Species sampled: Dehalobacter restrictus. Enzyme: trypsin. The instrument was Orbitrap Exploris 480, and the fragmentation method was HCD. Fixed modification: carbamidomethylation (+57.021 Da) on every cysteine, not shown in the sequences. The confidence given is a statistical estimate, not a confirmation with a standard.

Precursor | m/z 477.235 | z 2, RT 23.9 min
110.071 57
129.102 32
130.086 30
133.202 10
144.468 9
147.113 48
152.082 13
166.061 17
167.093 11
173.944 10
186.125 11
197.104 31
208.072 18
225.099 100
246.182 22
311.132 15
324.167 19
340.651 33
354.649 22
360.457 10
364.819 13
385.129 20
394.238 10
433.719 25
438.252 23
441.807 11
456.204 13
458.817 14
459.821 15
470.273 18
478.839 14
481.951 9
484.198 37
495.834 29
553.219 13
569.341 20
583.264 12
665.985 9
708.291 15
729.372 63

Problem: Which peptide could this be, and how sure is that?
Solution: SHCVSHVK
Estimated probability: 99%

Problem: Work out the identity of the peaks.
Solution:
mz,ion
110.07,imm(H)
129.10,y1-18
130.09,y1-17
147.11,y1
197.10,a2
225.10,b2
246.18,y2
324.17,int VSH
354.65,b6(2+)
385.13,b3
433.72,y7(2+)
456.20,a4
470.27,y4
484.20,b4
553.22,b5-18
569.34,y5
708.29,b6
729.37,y6

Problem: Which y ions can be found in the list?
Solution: y1, y2, y4, y5, y6 and y7.

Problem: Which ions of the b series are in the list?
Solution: b2, b3, b4 and b6.

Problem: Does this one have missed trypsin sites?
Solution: Missed cleavages: none.

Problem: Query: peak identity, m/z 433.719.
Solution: The peak at m/z 433.719 belongs to y7(2+), i.e. the last 7 residues (HCVSHVK), charge 2+.